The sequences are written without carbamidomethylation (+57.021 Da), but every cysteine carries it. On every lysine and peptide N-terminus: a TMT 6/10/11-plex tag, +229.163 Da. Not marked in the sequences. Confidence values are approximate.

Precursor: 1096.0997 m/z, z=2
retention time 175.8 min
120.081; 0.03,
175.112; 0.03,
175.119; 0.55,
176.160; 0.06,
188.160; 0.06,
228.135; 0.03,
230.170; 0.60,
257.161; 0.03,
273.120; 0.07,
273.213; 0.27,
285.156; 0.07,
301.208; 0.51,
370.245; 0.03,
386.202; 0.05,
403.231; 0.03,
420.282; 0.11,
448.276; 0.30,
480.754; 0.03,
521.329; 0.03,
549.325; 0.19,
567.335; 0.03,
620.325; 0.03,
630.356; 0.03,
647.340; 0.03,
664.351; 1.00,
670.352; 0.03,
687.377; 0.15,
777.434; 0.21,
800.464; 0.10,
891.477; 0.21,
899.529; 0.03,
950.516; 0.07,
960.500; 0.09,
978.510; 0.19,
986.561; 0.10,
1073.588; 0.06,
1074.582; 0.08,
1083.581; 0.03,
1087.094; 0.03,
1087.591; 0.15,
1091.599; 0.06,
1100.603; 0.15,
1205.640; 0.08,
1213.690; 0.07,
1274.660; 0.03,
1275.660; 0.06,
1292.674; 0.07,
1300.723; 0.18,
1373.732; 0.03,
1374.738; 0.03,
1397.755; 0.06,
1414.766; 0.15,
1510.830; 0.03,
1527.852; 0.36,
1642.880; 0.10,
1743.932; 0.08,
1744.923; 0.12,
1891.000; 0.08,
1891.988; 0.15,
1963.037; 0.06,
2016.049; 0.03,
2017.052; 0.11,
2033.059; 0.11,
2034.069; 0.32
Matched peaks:
664.351: b(4)
230.170: cleaved tag
175.119: y(1)
301.208: b(1)
1527.852: y(15)
448.276: b(2)
273.213: a(1)
777.434: b(5)
891.477: b(6)
978.510: b(7)
549.325: b(3)
1300.723: y(13)
1087.591: precursor-17(2+)
687.377: y(7)
1891.988: y(18) isotope
1100.603: y(11)
1414.766: y(14)
1744.923: y(17) isotope
420.282: a(2)
986.561: y(10)
1642.880: y(16)
800.464: y(8)
960.500: b(7)-18
1891.000: y(18)
1205.640: b(9)
1074.582: b(8)-18 isotope
1743.932: y(17)
285.156: internal LGGG
950.516: a(7)
273.120: y(2)-17
1292.674: b(10)
1213.690: y(12)
1091.599: b(8)
1073.588: b(8)-18
1397.755: y(14)-17
386.202: y(3)-17
899.529: y(9)
1510.830: y(15)-17
1083.581: y(11)-17
1087.094: precursor-18(2+)
1374.738: b(11)-18 isotope
228.135: internal LN
1373.732: b(11)-18
1274.660: b(10)-18
630.356: y(6)
521.329: a(3)
670.352: y(7)-17
120.081: Imm-F
403.231: y(3)
Peptide call: AFTDLNSINSVLGGGILDR
Estimated confidence: 99%
Modified residues: only the fixed ones
Chemical formula: C93[13C]4H160N25[15N]O31
Calculated monoisotopic mass: 2190.1847 Da
Error: +0.1 ppm
Backbone bonds with an ion: 15 of 18
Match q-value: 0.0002
Protein match: Prominin-1 (PROM1, O43490)
Protein positions: 226-244
Species: Homo sapiens
Neutral mass: 2190.185 Da

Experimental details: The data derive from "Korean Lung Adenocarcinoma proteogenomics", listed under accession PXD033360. The sample derives from Homo sapiens. Recorded for this sample: material: lung tissue; clinical group: never-smoker lung adenocarcinoma without EGFR or ALK alteration; extract: tryptic peptides, high-pH reversed-phase fraction, global proteome; fraction: 16. Proteolytic enzyme: trypsin. Which instrument and fragmentation? Q Exactive and HCD.